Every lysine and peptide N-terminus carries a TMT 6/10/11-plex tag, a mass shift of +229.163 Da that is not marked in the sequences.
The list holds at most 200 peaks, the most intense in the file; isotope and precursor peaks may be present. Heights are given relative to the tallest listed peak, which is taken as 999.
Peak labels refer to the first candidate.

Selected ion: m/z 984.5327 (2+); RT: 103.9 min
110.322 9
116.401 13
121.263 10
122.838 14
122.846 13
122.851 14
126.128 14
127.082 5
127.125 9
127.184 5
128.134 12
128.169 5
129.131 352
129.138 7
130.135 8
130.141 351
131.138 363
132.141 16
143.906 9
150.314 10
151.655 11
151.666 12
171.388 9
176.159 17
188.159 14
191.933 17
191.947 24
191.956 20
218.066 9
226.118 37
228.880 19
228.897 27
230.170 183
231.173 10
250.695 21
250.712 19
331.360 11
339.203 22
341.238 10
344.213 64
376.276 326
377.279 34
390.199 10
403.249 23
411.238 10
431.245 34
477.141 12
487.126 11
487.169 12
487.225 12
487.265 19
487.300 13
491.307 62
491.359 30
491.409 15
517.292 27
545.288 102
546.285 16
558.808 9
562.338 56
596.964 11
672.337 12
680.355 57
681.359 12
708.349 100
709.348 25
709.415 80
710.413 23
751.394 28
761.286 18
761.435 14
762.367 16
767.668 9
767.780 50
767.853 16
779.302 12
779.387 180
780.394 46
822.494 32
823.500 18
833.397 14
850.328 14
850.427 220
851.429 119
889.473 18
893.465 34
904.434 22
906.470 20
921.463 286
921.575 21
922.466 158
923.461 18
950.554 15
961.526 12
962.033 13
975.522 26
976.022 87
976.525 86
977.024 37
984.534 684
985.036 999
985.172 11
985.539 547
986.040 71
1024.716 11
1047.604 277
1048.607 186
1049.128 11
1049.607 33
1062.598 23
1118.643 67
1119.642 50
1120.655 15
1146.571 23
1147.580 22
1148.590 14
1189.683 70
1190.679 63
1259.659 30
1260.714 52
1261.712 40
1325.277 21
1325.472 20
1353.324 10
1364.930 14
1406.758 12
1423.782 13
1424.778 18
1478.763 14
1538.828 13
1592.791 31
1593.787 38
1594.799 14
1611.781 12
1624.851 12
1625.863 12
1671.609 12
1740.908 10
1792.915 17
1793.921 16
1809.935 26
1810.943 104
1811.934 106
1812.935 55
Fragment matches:
  376.276 y1
  491.307 y2
  562.338 y3
  709.415 y4
  822.494 y5
  950.554 y6
  1047.604 y7
  1118.643 y8
  1189.683 y9
  1260.714 y10
  1423.782 y11
  1624.851 y13
  344.213 b1
  431.245 b2
  545.288 b3
  708.349 b4
  779.387 b5
  850.427 b6
  921.463 b7
  1146.571 b9
  1259.659 b10
  1592.791 b13
  1406.758 y11-NH3
  762.367 b5-NH3
  833.397 b6-NH3
  904.434 b7-NH3
  403.249 a2
  517.292 a3
  680.355 a4
  751.394 a5
  893.465 a7
  975.522 parent-H2O++
  976.022 parent-NH3++
  984.534 parent++
  226.118 PQ internal
  339.203 PQI internal
  672.337 PQIFAD internal
  230.170 intact tag
  126.128 reporter ion
  127.125 reporter ion
  128.134 reporter ion
  129.131 reporter ion
  129.138 reporter ion
  130.135 reporter ion
  130.141 reporter ion
  131.138 reporter ion
  132.141 reporter ion isotope
  231.173 intact tag isotope
  377.279 y1 isotope
  681.359 a4 isotope
  709.348 b4 isotope
  710.413 y4 isotope
  780.394 b5 isotope
  823.500 y5 isotope
  851.429 b6 isotope
  922.466 b7 isotope
  923.461 b7 2nd isotope
  976.525 parent-NH3++ isotope
  977.024 parent-NH3++ 2nd isotope
  985.036 parent++ isotope
  985.539 parent++ 2nd isotope
  986.040 parent++ 3rd isotope
  1048.607 y7 isotope
  1049.607 y7 2nd isotope
  1119.642 y8 isotope
  1120.655 y8 2nd isotope
  1147.580 b9 isotope
  1148.590 b9 2nd isotope
  1190.679 y9 isotope
  1261.712 y10 isotope
  1424.778 y11 isotope
  1593.787 b13 isotope
  1594.799 b13 2nd isotope
  1625.863 y13 isotope
Match: NSNYAAAPQIFADK
Certainty: 99%
Alternatives: n/a
Modified residues: only the fixed ones; Formula: C83[13C]8H140N20[15N]2O26; Theoretical neutral mass: 1967.0518 Da; Explained intensity: 85%; Cleavages seen: 13 of 13; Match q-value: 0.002; Measured neutral mass: 1967.051 Da; Peptide ends: one end was not made by the enzyme; Residues whose order the peaks leave open: none

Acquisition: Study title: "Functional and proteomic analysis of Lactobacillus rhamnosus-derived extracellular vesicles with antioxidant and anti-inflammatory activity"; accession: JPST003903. Sample source (organism): Lacticaseibacillus rhamnosus. Recorded for this sample: strain: BS-Pro-8 (KCTC 15876BP); material: bacterial vesicles (extracellular vesicles and cell-derived vesicles, pooled); method: TMT 6-plex, nano-LC C18, Orbitrap Exploris 480; tmt channels: extracellular vesicles and cell-derived vesicles. The peptides come from proteins digested with trypsin. Fragmentation type: HCD.